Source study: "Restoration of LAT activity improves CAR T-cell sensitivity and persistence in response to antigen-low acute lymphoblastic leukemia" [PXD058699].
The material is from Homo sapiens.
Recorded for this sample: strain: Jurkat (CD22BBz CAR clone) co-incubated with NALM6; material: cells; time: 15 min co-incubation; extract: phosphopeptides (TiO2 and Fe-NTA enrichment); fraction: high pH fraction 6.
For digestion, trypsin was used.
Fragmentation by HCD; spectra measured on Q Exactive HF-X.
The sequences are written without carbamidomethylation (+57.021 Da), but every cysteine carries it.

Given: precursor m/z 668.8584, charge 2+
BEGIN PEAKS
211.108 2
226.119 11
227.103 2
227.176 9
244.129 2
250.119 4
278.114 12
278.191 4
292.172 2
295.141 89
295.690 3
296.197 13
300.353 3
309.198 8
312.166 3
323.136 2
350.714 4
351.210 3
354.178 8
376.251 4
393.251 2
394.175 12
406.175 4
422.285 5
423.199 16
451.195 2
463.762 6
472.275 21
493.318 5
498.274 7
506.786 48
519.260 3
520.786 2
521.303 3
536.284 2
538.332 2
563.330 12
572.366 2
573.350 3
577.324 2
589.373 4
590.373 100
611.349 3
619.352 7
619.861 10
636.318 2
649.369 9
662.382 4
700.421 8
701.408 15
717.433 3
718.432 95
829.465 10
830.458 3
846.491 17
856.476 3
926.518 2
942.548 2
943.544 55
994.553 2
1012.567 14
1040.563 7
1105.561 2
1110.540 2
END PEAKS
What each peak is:
309.198,y2 +QR[Label:13C(6)]
422.285,y3 +L
493.318,y4 +A
590.373,y5 +P
295.690,y5 2+
718.432,y6 +Q
846.491,y7 +Q
943.544,y8 +P
472.275,y8 2+
1110.540,y9 +S[Phospho]
227.176,b2 +LL
394.175,b3 +S[Phospho]
292.172,y2-NH3
573.350,y5-NH3
701.408,y6-NH3
351.210,y6-NH3 2+
829.465,y7-NH3
926.518,y8-NH3
463.762,y8-NH3 2+
1012.567,y9-H3PO4
506.786,y9-H3PO4 2+
563.330,y10-H3PO4 2+
296.197,b3-H3PO4
393.251,b4-H3PO4
649.369,b6-H3PO4
226.119,int(PQ)
354.178,int(PQQ)
Match: LLS[Phospho]PQQPALQR[Label:13C(6)] 99%
PTMs: phosphorylation on S3 and a heavy SILAC label on R11
Formula: C49[13C]6H96N17O19P
Explained intensity: 68%
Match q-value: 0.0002
Taxon: Homo sapiens
Observed mass: 1335.702 Da